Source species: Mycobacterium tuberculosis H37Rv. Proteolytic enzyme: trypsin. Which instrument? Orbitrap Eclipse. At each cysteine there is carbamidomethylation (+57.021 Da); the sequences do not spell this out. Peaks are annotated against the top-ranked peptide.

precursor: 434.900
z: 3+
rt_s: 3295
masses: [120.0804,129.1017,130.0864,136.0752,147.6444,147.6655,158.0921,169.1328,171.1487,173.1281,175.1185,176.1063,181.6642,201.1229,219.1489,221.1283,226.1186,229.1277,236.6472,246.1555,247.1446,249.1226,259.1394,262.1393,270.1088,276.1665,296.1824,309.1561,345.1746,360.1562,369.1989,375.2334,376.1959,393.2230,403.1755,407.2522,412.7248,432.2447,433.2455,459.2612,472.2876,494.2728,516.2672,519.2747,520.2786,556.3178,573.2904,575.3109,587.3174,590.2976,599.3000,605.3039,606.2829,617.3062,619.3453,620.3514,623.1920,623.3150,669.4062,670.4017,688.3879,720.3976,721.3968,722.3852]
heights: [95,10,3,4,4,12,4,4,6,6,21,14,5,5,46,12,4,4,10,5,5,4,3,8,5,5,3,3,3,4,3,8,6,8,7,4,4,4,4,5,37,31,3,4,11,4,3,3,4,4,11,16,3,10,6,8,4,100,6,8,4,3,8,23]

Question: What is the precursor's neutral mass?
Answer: 1301.678 Da [(m/z − 1.00728) × 3].

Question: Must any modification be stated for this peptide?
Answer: Modifications to report: none.

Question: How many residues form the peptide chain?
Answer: Number of residues: 11.

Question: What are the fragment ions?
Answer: y1 175.1185, y2 276.1665, y3 375.2334, y4 472.2876, y4²⁺ 236.6472, y5 587.3174, b3 403.1755, b5 617.3062, b5²⁺ 309.1561, y1-NH3 158.0921, y2-NH3 259.1394, b5-H2O 599.3000

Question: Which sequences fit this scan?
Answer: MRDITVDPVTR - 99%

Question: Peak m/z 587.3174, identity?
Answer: The ion y5 gives the peak at m/z 587.3174; it corresponds to the last 5 residues (DPVTR), charge 1+.